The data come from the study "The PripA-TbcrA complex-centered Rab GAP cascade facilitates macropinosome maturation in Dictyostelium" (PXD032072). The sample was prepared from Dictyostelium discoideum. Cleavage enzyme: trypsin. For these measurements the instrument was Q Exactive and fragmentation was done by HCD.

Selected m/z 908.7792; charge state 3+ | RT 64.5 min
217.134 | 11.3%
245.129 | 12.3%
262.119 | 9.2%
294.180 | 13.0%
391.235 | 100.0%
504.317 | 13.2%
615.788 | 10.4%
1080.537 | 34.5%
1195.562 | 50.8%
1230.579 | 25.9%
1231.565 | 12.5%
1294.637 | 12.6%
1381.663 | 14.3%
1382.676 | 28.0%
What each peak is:
294.180	y2 +FK
391.235	y3 +P
504.317	y4 +L
1080.537	y9
1195.562	y10 +D
1294.637	y11 +V
1381.663	y12 +S
262.119	b3 +GGF
1230.579	b12
615.788	b12^2+
217.134	int(PF-28)
245.129	int(PF)
Best candidate: GGFGFNNLHSQALSVDGNEEFLPFK
Certainty: fairly high, 90%
Modified residues: none
Monoisotopic mass: 2723.2980 Da
Error: +6.5 ppm
Measured neutral mass: 2723.316 Da